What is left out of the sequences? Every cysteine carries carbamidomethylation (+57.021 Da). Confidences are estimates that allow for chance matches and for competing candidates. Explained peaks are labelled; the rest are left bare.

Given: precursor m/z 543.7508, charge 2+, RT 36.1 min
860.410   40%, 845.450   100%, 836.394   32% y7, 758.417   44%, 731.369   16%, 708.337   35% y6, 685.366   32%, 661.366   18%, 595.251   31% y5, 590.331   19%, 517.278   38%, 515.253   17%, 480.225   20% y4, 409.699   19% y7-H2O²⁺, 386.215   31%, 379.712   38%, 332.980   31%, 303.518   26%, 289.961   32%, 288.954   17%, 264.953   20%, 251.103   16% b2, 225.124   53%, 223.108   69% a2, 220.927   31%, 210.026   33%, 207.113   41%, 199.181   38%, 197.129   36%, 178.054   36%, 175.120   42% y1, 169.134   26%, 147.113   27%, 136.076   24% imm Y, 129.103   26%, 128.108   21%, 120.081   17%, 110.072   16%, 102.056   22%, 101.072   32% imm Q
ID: SYQIDSMSR
ID confidence: 99%
Formula: C44H71N13O17S
Calculated mass: 1085.4812 Da
Mass error: +5.4 ppm
Explained intensity: 25%
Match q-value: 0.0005
Source protein: Penicillin-binding transpeptidase domain-containing protein (KB449_04740, A0ABT6TBN9)
Position in protein: 250-258
Neutral mass: 1085.487 Da
Order not fixed by the main ion series: S1-Y2, S6-S8

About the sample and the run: The sample was sourced from Cohnella sp. Recorded for this sample: strain: 56 VKM B-36720; genome: JAZDQE000000000; material: culture supernatant (secretome); extract: in-gel tryptic digest. Protein cleavage by trypsin. For these measurements the instrument was Q Exactive HF and fragmentation was done by HCD.